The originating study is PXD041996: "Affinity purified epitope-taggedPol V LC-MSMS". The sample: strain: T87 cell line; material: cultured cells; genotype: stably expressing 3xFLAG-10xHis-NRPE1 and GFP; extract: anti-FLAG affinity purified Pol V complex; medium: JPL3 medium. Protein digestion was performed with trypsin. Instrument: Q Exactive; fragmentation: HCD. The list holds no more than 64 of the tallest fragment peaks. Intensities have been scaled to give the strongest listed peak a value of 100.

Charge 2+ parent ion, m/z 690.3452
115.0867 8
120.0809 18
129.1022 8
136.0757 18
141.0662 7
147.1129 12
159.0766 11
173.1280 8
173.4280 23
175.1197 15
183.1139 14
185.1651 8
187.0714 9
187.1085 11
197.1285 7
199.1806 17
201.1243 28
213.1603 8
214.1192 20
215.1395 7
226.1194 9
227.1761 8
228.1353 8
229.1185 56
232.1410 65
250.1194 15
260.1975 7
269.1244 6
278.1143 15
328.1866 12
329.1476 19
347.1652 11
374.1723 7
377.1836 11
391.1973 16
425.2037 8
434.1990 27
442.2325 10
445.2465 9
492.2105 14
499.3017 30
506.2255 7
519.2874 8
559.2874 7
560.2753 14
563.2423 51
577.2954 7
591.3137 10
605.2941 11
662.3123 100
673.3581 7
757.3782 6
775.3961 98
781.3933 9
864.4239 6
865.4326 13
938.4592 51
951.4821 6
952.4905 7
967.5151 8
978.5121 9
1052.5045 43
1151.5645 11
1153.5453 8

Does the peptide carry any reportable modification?
Modifications to report: none.

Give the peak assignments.
175.1197 (y1) | 232.1410 (y2) | 347.1652 (y3) | 434.1990 (y4) | 563.2423 (y5) | 662.3123 (y6) | 775.3961 (y7) | 938.4592 (y8) | 1052.5045 (y9) | 1151.5645 (y10) | 229.1185 (b2) | 328.1866 (b3) | 442.2325 (b4) | 605.2941 (b5) | 757.3782 (y7-H2O) | 425.2037 (b4-NH3) | 201.1243 (a2) | 577.2954 (a5) | 185.1651 (internal LV-CO) | 213.1603 (internal LV) | 214.1192 (internal VN) | 250.1194 (internal NY-CO) | 278.1143 (internal NY) | 329.1476 (internal DVN) | 377.1836 (internal VNY) | 391.1973 (internal NYL) | 492.2105 (internal DVNY) | 136.0757 (Y immonium)

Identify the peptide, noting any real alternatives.
IDVNYLVESDGR - 0.99